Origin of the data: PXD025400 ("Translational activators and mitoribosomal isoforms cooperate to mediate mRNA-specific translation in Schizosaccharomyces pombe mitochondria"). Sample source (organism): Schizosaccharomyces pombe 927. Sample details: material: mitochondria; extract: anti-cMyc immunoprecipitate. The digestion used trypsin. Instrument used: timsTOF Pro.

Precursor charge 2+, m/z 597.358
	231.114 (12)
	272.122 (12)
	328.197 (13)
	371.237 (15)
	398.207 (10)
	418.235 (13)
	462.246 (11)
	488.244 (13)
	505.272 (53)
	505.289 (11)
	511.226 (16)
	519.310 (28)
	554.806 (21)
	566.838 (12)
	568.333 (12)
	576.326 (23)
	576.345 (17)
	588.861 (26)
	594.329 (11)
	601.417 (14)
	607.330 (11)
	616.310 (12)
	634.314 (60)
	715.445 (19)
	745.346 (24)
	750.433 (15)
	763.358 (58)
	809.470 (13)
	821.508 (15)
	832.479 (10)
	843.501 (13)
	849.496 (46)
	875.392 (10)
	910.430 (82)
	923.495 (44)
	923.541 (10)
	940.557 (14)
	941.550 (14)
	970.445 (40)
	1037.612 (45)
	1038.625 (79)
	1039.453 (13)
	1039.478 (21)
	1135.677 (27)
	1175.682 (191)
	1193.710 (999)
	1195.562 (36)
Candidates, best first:
1. RPPQATVVIGR (90%)
Mods: none
Monoisotopic mass: 1192.7040 Da
Intensity explained: 54%
Bonds covered: 6 of 10
Protein: Uncharacterized J domain-containing protein C63.03 (SPCC63.03, Q9Y7T0)
Residues the ladder does not order: A5-V7, I9-R11
Matched peaks: 1193.71 -> precursor, 849.50 -> b8, 1037.61 -> y10, 519.31 -> y10^2, 715.45 -> y7, 750.43 -> b7, 940.56 -> y9, 328.20 -> y3-17, 843.50 -> y8, 462.25 -> b4-17, 832.48 -> b8-17, 923.54 -> y9-17